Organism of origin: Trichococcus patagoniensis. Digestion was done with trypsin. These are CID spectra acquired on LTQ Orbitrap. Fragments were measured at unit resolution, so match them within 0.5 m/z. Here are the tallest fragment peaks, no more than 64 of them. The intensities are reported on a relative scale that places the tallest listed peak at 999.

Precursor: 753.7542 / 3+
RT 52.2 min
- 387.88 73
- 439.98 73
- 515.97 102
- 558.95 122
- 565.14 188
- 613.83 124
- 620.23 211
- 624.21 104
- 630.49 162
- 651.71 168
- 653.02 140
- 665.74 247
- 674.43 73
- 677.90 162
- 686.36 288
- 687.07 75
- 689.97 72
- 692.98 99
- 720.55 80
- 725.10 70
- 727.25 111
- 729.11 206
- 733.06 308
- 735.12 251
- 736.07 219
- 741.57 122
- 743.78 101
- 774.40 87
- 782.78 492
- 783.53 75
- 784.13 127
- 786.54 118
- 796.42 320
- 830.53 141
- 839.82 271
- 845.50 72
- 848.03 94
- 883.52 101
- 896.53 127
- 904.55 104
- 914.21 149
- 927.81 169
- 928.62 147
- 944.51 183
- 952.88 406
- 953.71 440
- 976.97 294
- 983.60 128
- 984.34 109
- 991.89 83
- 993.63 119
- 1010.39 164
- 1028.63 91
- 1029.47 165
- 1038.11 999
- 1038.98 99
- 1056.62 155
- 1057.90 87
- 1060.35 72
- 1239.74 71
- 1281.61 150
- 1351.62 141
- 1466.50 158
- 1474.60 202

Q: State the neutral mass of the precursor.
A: The neutral mass is 2258.241 Da, from (m/z − 1.00728) × 3.

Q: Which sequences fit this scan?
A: ALGLNLLM[+15.9949]DIRENTTLASLGK 0.99

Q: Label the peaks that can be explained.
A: 613.83 b11++, 782.78 y14++, 839.82 y15++, 904.55 y9, 952.88 y17++, 1028.63 b19++, 1038.11 y19++

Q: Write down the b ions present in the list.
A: b11 and b19.

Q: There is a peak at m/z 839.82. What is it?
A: Ion y15++ is the peak at m/z 839.82: the last 15 residues (LMDIRENTTLASLGK), charge 2+.

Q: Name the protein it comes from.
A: Monosaccharide ABC transporter ATP-binding protein (CUT2 family) (C8U37_1047, A0A2T5INK1), residues 350 to 370.